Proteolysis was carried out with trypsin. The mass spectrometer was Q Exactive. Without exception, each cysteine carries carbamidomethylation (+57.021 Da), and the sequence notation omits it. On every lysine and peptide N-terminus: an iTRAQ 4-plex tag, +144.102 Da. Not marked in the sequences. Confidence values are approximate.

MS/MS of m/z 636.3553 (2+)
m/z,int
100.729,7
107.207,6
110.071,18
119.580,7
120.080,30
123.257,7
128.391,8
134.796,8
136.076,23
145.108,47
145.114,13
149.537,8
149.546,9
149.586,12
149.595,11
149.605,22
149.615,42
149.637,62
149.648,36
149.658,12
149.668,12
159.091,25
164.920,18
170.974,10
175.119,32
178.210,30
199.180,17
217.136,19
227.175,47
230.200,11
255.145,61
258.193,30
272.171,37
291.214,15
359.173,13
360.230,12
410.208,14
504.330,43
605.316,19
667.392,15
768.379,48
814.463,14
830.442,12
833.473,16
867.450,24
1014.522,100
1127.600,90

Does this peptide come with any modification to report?
The answer is no.

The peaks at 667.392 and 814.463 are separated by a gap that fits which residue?
A gap of 147.071 fits phenylalanine (F), residue mass 147.068.

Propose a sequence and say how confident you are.
IFVYFWPR
Chance of being right: 99%

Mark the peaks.
y1 +R (175.119) | y2 +P (272.171) | y4 +FW (605.316) | y5 +Y (768.379) | y6 +V (867.450) | y7 +F (1014.522) | b1 +I (258.193) | b3 +FV (504.330) | b4 +Y (667.392) | b5 +F (814.463) | y2-NH3 (255.145) | a1 (230.200) | int FVY (410.208) | imm F (120.080) | imm Y (136.076) | imm W (159.091) | whole tag (145.108)

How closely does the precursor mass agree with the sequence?
Referenced to the computed m/z of 636.3565, the error is -1.9 ppm.

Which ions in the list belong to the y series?
y1, y2, y4, y5, y6 and y7.

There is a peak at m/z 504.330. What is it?
Peak at m/z 504.330, assigned b3: the first 3 residues (IFV), charge 1+.

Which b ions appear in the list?
b1, b3, b4 and b5.